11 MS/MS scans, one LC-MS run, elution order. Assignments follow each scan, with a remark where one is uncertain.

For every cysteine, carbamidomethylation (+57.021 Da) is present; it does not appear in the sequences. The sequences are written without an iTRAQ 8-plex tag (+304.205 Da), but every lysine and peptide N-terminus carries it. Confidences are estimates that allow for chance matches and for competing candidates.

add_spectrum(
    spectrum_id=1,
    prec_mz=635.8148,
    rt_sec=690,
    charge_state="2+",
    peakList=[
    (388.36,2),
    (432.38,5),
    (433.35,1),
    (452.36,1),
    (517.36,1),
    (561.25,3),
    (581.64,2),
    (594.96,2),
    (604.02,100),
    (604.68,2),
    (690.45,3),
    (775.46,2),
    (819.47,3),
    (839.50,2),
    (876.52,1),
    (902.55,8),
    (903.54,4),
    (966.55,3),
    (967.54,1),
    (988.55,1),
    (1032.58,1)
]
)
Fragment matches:
y4: 432.38
y5: 561.25
y6: 690.45
y7: 819.47
b1: 452.36
b4: 839.50
y4 isotope: 433.35
Interpretation: M[Oxidation]EEETGVR (prob. 90%)
Elemental formula: C44[13C]7H87N14[15N]O20S; Monoisotopic mass: 1269.6178 Da; Precursor neutral mass: 1269.615 Da

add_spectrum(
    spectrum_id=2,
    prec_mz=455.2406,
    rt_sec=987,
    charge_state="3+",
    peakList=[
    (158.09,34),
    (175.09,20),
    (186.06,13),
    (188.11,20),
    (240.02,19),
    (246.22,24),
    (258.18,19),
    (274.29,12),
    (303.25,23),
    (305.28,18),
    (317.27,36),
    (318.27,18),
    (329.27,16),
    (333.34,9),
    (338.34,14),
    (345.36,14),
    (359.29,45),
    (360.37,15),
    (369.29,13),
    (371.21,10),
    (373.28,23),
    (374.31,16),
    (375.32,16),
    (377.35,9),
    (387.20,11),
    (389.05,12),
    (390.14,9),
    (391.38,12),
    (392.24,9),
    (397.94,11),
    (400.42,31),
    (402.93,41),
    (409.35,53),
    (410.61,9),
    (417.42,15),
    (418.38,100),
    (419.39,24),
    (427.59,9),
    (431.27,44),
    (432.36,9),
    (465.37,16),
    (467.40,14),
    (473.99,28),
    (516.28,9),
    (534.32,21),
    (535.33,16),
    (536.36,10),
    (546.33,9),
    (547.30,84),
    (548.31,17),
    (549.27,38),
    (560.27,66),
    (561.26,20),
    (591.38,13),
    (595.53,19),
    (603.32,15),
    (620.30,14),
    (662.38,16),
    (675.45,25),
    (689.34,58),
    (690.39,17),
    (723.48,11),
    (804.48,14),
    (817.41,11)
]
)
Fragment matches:
y1: 175.09
y2: 303.25
y3: 431.27
y4: 560.27
y5: 689.34
y5^2+: 345.36
y6: 817.41
y6^2+: 409.35
y7^2+: 473.99
b1: 418.38
b2: 547.30
b3: 675.45
b4: 804.48
b4^2+: 402.93
b5^2+: 467.40
b7^2+: 595.53
y1-NH3: 158.09
b1 isotope: 419.39
y3 isotope: 432.36
b2 isotope: 548.31
y4 isotope: 561.26
y5 isotope: 690.39
Interpretation: LEQEEQQR (prob. 99%)
Elemental formula: C49[13C]7H94N17[15N]O21; Monoisotopic mass: 1362.7046 Da; Precursor neutral mass: 1362.700 Da

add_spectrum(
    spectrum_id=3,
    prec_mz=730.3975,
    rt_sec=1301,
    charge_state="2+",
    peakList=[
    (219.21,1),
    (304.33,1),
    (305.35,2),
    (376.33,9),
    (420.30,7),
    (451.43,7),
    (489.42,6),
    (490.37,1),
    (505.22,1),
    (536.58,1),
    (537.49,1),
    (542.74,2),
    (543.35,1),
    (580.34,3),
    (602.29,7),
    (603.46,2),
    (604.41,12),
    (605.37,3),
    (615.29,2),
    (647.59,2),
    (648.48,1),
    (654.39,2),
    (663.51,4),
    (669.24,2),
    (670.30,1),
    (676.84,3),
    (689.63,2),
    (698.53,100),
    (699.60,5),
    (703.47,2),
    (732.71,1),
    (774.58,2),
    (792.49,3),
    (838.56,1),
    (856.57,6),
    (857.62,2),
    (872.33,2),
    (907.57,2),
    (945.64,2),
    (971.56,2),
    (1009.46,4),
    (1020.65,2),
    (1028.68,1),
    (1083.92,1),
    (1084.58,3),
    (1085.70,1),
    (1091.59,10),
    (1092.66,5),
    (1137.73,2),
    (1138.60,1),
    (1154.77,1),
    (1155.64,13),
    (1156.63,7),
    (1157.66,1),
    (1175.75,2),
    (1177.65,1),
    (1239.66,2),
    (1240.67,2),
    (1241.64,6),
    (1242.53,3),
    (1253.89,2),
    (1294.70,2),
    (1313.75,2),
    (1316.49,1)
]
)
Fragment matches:
y1: 451.43
y2: 580.34
y4: 856.57
y5: 971.56
y6: 1084.58
b1: 376.33
b2: 489.42
b3: 604.41
b6: 1009.46
b2 isotope: 490.37
b3 isotope: 605.37
y4 isotope: 857.62
y6 isotope: 1085.70
Interpretation: ALDEM[Oxidation]EK (prob. 98%)
Elemental formula: C48[13C]14H106N14[15N]2O21S; Monoisotopic mass: 1458.7850 Da; Precursor neutral mass: 1458.780 Da

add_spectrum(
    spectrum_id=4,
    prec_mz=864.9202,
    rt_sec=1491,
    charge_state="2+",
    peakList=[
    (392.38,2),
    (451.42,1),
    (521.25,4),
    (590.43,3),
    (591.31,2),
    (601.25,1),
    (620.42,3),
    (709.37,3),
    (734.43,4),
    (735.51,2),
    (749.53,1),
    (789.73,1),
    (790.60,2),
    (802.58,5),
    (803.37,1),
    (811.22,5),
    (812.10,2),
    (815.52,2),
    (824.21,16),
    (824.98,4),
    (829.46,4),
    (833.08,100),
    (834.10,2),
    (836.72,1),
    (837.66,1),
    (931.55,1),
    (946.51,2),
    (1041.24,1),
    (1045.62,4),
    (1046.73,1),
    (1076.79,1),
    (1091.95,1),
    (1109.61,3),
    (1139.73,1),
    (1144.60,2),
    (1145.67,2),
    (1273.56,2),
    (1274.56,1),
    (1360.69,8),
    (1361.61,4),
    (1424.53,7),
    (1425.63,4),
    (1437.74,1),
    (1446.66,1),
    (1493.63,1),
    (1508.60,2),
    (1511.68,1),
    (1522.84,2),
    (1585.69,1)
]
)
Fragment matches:
y5: 590.43
y9: 1109.61
b2: 521.25
b3: 620.42
b4: 734.43
b4 isotope: 735.51
Interpretation: SEVNEM[Oxidation]ENSLTR (prob. 90%)
Elemental formula: C62[13C]7H117N20[15N]O28S; Monoisotopic mass: 1727.8303 Da; Precursor neutral mass: 1727.826 Da

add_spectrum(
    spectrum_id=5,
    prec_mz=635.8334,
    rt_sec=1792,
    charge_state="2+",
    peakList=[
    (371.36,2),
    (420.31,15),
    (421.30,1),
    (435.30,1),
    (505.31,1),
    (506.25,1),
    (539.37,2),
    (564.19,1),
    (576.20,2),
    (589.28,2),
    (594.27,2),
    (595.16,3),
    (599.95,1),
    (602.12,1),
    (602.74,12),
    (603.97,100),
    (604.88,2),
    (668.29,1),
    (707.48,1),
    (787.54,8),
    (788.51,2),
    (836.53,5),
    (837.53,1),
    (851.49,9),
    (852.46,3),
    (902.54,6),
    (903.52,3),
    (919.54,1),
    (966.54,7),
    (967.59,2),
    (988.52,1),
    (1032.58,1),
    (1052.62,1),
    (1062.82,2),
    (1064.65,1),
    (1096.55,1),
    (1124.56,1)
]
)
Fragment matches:
y3: 435.30
y7: 851.49
b1: 420.31
b3: 594.27
b4: 707.48
b5: 836.53
b7: 1096.55
b3-H2O: 576.20
b6-NH3: 966.54
b1 isotope: 421.30
b5 isotope: 837.53
y7 isotope: 852.46
b6-NH3 isotope: 967.59
Interpretation: DSSIEM[Oxidation]IR (prob. 90%)
Elemental formula: C45[13C]7H91N14[15N]O19S; Monoisotopic mass: 1269.6542 Da; Precursor neutral mass: 1269.652 Da

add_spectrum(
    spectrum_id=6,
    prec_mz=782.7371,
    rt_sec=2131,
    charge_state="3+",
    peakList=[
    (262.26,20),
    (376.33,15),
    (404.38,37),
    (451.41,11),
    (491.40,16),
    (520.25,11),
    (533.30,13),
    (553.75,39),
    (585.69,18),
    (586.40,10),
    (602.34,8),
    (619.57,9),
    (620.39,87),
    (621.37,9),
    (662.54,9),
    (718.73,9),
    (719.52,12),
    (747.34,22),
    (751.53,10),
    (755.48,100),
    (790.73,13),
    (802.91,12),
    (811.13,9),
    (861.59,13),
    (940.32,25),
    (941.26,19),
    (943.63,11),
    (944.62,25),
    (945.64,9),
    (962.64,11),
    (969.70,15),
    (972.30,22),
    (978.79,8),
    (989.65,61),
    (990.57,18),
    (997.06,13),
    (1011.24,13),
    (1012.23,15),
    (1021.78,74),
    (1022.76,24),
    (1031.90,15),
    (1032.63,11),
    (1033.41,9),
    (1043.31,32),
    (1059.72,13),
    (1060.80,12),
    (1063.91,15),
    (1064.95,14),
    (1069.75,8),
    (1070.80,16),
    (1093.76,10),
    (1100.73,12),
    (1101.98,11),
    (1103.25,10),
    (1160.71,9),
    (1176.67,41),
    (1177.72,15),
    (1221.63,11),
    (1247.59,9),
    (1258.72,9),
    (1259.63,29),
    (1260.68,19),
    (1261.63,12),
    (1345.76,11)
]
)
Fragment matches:
y2: 262.26
y4: 520.25
y14^2+: 972.30
b1: 404.38
b2: 533.30
b3: 662.54
b5: 861.59
b6: 962.64
b8: 1176.67
b9: 1247.59
b12^2+: 978.79
b13^2+: 1043.31
b6-H2O: 944.62
b12-H2O^2+: 969.70
a1: 376.33
b6-H2O isotope: 945.64
b8 isotope: 1177.72
Interpretation: VEEQATVDAM[Oxidation]KEESR (prob. 99%)
Elemental formula: C83[13C]14H164N26[15N]2O36S; Monoisotopic mass: 2345.1994 Da; Precursor neutral mass: 2345.189 Da

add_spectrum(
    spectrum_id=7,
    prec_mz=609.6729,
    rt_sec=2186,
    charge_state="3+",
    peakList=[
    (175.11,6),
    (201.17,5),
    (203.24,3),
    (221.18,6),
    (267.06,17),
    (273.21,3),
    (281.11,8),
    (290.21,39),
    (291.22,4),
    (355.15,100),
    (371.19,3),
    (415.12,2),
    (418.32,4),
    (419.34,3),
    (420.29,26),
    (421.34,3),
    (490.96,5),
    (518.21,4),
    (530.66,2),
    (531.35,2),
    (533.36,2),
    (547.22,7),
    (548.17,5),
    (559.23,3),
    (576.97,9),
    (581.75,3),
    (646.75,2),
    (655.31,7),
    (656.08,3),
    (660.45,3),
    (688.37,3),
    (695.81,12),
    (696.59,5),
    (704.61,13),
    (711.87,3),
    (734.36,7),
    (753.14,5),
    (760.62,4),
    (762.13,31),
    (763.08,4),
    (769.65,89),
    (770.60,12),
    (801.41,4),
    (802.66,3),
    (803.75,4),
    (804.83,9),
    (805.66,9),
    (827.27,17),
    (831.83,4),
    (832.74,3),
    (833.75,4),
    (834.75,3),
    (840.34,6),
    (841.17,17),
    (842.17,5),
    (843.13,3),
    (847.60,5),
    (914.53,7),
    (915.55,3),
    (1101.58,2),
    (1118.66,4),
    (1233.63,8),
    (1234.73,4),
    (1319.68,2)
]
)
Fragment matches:
y1: 175.11
y2: 290.21
y3^2+: 203.24
y4: 518.21
y6: 734.36
y9^2+: 704.61
b1: 420.29
b3^2+: 490.96
b6^2+: 655.31
b7^2+: 711.87
b8^2+: 769.65
b9^2+: 827.27
y2-NH3: 273.21
b2-NH3: 531.35
y9-NH3^2+ or y9-H2O^2+: 695.81
b1 isotope: 421.34
Interpretation: DQKLSELDDR (prob. 99%)
Elemental formula: C63[13C]14H131N21[15N]2O27; Monoisotopic mass: 1825.9995 Da; Precursor neutral mass: 1825.997 Da

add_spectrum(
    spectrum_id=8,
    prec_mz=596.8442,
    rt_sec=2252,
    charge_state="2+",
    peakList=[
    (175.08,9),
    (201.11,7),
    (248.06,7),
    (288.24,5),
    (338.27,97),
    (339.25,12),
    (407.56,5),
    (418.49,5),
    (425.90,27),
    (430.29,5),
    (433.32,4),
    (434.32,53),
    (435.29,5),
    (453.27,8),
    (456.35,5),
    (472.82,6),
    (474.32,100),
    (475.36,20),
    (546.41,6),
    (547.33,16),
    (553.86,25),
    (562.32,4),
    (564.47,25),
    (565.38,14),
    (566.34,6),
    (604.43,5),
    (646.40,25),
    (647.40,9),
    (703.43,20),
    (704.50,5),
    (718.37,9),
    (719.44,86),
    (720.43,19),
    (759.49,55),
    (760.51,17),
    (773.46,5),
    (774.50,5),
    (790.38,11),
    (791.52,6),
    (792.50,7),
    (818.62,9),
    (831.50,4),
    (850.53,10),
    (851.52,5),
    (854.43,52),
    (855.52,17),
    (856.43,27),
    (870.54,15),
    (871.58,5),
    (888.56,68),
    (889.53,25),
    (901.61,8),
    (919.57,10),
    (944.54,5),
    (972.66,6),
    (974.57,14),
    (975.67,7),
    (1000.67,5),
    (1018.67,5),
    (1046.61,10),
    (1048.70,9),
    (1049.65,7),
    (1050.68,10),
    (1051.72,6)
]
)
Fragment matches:
y1: 175.08
y4: 474.32
y6: 646.40
y7: 759.49
b1: 434.32
b2: 547.33
b3: 604.43
b4: 719.44
b5: 818.62
b6: 919.57
b7: 1018.67
y4-H2O: 456.35
b6-H2O: 901.61
b7-H2O: 1000.67
b1 isotope: 435.29
y4 isotope: 475.36
y6 isotope: 647.40
b4 isotope: 720.43
y7 isotope: 760.51
Interpretation: ELGDVTVR (prob. 99%)
Elemental formula: C44[13C]7H89N14[15N]O17; Monoisotopic mass: 1191.6766 Da; Precursor neutral mass: 1191.674 Da

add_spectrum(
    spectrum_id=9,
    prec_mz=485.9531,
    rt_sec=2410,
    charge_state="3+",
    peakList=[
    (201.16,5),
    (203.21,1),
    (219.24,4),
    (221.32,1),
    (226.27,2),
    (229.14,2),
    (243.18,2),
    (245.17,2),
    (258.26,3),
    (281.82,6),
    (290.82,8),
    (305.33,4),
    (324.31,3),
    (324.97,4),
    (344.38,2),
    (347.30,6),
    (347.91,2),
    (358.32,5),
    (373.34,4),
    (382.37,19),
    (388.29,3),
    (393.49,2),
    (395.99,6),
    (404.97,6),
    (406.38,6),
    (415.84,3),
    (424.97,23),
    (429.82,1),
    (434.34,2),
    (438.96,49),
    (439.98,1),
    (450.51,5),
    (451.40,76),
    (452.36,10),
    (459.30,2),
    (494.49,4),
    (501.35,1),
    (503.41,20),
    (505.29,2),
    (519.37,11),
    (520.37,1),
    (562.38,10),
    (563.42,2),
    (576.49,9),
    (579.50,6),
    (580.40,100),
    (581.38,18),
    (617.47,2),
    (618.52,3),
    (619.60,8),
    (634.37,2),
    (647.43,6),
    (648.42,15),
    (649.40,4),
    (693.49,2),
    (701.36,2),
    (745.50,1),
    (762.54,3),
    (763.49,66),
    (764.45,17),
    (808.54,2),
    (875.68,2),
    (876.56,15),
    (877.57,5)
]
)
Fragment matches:
y1: 451.40
y2: 580.40
y2^2+: 290.82
y3: 693.49
y3^2+: 347.30
y4: 808.54
y4^2+: 404.97
b1: 406.38
b2: 519.37
b3: 648.42
b4: 763.49
b4^2+: 382.37
b5: 876.56
b5^2+: 438.96
b6^2+: 503.41
y1-NH3: 434.34
y2-H2O: 562.38
b4-H2O^2+: 373.34
y1 isotope: 452.36
b2 isotope: 520.37
y2-H2O isotope: 563.42
y2 isotope: 581.38
b3 isotope: 649.40
b4 isotope: 764.45
b5 isotope: 877.57
Interpretation: TLEDLEK (prob. 65%); or TLEDIEK (prob. 30%)
The sequence fits with Ile and with Leu.
Precursor neutral mass: 1454.837 Da

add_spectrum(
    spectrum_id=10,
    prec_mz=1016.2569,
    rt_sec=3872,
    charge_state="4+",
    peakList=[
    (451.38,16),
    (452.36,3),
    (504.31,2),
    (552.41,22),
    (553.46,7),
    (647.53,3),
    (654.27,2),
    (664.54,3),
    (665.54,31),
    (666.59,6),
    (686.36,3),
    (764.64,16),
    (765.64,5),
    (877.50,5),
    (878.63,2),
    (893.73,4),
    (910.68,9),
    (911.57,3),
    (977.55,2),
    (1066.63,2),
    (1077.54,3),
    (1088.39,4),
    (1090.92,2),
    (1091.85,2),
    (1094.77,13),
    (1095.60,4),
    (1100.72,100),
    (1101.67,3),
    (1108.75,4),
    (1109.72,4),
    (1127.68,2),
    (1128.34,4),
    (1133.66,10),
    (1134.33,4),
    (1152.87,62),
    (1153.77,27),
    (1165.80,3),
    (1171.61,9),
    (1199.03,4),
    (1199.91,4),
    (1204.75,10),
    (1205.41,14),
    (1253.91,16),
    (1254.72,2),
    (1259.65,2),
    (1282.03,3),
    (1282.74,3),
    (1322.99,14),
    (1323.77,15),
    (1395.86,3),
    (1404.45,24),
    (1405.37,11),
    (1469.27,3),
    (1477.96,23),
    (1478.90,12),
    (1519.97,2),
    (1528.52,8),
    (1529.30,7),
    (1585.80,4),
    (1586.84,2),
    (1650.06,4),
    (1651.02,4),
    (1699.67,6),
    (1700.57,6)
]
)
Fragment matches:
y1: 451.38
y2: 552.41
y3: 665.54
y4: 764.64
y5: 893.73
y7: 1108.75
b1: 452.36
b3: 654.27
b6: 910.68
b17^2+: 1152.87
b20^2+: 1322.99
b21^2+: 1404.45
b22^2+: 1477.96
b25^2+: 1650.06
y3-H2O: 647.53
y22^2+ or b23^2+: 1528.52
y2 isotope: 553.46
y3 isotope: 666.59
y4 isotope: 765.64
b6 isotope: 911.57
y7 isotope: 1109.72
Interpretation: FSDAGQPM[Oxidation]SFILEFHFEPNEYFTNEVLTK (prob. 98%)
Elemental formula: C174[13C]14H273N41[15N]2O55S; Monoisotopic mass: 4061.0018 Da; Precursor neutral mass: 4060.998 Da

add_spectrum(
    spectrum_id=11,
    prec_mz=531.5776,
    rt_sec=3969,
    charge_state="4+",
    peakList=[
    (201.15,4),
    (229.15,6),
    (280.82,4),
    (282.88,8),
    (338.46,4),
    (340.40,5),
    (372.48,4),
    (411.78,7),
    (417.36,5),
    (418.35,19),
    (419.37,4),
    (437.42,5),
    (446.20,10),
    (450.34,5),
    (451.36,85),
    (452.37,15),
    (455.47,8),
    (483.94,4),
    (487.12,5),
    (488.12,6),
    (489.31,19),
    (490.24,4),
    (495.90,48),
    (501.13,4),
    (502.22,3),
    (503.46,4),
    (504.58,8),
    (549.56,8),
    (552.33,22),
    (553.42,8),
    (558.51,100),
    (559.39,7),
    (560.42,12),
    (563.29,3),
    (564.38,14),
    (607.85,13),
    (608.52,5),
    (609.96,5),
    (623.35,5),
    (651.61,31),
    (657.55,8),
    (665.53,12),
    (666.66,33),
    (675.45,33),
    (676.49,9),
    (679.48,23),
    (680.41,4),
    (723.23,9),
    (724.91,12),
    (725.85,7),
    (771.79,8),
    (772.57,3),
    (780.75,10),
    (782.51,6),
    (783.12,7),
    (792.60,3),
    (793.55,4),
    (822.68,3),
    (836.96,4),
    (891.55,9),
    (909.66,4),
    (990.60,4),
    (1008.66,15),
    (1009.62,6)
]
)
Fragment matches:
y1: 451.36
y2: 564.38
y2^2+: 282.88
y3: 679.48
y4: 792.60
y7^2+: 558.51
y8^2+: 607.85
y9^2+: 651.61
y10^2+: 724.91
y11^2+: 782.51
b1: 418.35
b2: 489.31
b3: 560.42
b4: 675.45
b6: 909.66
b6^2+: 455.47
b7: 1008.66
b9^2+: 609.96
b10^2+: 666.66
b11^2+: 723.23
b12^2+: 780.75
b6-H2O: 891.55
b7-H2O: 990.60
b7-H2O^2+: 495.90
b10-H2O^2+ or b4-H2O: 657.55
b1 isotope: 419.37
y1 isotope: 452.37
b2 isotope: 490.24
b4 isotope: 676.49
y3 isotope: 680.41
b7 isotope: 1009.62
Interpretation: LAADFSVPLIIDIK (prob. 99%)
Elemental formula: C86[13C]14H167N21[15N]2O26; Monoisotopic mass: 2122.2863 Da; Precursor neutral mass: 2122.281 Da

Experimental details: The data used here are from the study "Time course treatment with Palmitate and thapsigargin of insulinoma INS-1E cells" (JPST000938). The sample is from Rattus rattus. Experimental condition: material: INS-1E insulinoma cells; strain: INS-1E. Proteins were cut into peptides with trypsin. The mass spectrometer used was LTQ Orbitrap Velos, with CID as the fragmentation method. MS2 resolution: low (0.5 m/z tolerance).